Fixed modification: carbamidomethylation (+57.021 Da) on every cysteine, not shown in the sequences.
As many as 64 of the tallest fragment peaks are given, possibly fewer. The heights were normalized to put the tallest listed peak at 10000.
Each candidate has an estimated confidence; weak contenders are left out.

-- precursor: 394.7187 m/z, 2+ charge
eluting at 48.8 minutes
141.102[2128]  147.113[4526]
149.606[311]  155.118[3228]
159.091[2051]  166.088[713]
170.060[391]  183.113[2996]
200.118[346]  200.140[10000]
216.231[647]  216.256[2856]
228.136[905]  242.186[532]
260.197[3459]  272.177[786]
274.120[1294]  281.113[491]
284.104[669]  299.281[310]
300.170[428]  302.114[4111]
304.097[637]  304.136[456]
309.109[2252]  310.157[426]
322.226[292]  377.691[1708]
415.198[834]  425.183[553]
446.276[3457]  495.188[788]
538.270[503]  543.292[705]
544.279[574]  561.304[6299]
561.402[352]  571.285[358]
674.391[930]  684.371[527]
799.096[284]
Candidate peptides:
1. GGLDWLK, 99%
Chemical formula: C37H57N9O10
Theoretical neutral mass: 787.4228 Da
Matched intensity: 63%
Bonds covered: 5 of 6
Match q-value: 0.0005
From protein: Chloride voltage-gated channel Ka (CLCNKA, E1B792)
Species: Bos taurus
Explained peaks: y1 = 147.113; y2 = 260.197; y3 = 446.276; y4 = 561.304; y5 = 674.391; b3 = 228.136; y2-H2O = 242.186; y4-H2O = 543.292; y4-NH3 = 544.279; a3 = 200.140; internal WL-CO = 272.177; internal DW-CO = 274.120; internal WL = 300.170; internal DW = 302.114; internal LDW = 415.198; W immonium = 159.091

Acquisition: Sample organism: Bos taurus. Sample conditions: material: anterior pituitary; time: 21 weeks of age. enzyme=trypsin. Instrument used: Q Exactive HF. Fragmentation used: HCD.